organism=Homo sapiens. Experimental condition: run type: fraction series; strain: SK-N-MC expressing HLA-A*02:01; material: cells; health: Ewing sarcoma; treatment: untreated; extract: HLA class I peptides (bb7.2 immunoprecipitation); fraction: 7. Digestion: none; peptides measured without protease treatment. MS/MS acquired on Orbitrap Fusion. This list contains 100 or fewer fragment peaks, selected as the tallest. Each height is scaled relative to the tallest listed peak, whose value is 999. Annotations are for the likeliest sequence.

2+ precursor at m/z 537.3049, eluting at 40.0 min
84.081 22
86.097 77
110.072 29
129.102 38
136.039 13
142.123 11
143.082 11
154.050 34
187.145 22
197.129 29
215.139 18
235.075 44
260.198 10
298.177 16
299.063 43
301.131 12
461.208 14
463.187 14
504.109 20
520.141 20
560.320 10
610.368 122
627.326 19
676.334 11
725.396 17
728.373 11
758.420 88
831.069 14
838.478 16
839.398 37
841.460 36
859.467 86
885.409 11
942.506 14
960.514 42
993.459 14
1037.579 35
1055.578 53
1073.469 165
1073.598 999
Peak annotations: 260.198 is y2 +KL | 560.320 is y4 +HY | 758.420 is y6 +PT | 859.467 is y7 +T | 960.514 is y8 +T | 215.139 is b2 +LT | 942.506 is b8 | 841.460 is y7-H2O | 197.129 is b2-H2O | 298.177 is b3-H2O | 187.145 is a2 | 1073.598 is p | 627.326 is int. PTHYK | 84.081 is imm K-NH3 | 86.097 is imm L/I | 110.072 is imm H
Assignment: LTTPTHYKL 0.99
PTMs: none; Precursor error: +3.3 ppm; Share of listed intensity explained: 66%; From protein: Nuclear pore complex protein Nup98-Nup96 (NUP98, P52948); Organism: Homo sapiens; Observed mass: 1072.595 Da; Order not fixed by the main ion series: P4-T5, H6-Y7
Looks chimeric with: SM(ox)IDPPRAAV [z=2] - 235.075 is b2 | 463.187 is b4 | 610.368 is y6 | 725.396 is y7 | 838.478 is y8